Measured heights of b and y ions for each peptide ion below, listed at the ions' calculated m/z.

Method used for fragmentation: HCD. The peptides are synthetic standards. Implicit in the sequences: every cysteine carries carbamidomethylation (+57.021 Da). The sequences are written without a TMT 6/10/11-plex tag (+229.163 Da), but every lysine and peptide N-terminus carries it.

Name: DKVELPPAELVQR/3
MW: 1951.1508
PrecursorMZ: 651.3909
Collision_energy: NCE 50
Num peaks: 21
175.12 78 y1
303.18 12 y2
345.20 64 b1
351.73 30 b2²⁺
401.27 27 b3²⁺
402.25 10 y3
406.73 4 y7²⁺
465.79 100 b4²⁺
515.33 25 y4
522.33 46 b5²⁺
570.86 19 b6²⁺
644.37 17 y5
654.90 5 b8²⁺
702.46 15 b2
715.41 19 y6
801.52 9 b3
812.46 30 y7
909.52 27 y8
930.57 21 b4
1022.60 5 y9
1043.65 5 b5

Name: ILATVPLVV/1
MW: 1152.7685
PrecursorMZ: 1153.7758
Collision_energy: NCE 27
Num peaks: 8
343.25 7 b1
427.29 10 y4
456.34 10 b2
527.38 16 b3
628.42 37 b4
727.49 100 b5
937.63 8 b7
1036.70 18 b8

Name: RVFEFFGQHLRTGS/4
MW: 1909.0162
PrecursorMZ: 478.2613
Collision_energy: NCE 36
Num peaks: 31
106.05 7 y1
163.07 2 y2
193.64 6 b1²⁺
243.17 1 b2²⁺
264.12 2 y3
316.71 5 b3²⁺
335.69 42 y6²⁺
381.23 40 b4²⁺
386.27 2 b1
420.22 35 y4
428.23 3 y8²⁺
454.76 47 b5²⁺
459.91 6 b9³⁺
501.76 7 y9²⁺
528.30 29 b6²⁺
533.30 100 y5
549.64 3 b11³⁺
556.81 67 b7²⁺
575.29 4 y10²⁺
583.32 5 b12³⁺
602.33 3 b13³⁺
620.84 75 b8²⁺
670.36 44 y6
689.37 5 b9²⁺
761.45 6 b4
798.42 2 y7
855.44 4 y8
908.52 6 b5
1002.51 1 y9
1112.61 7 b7
1240.67 2 b8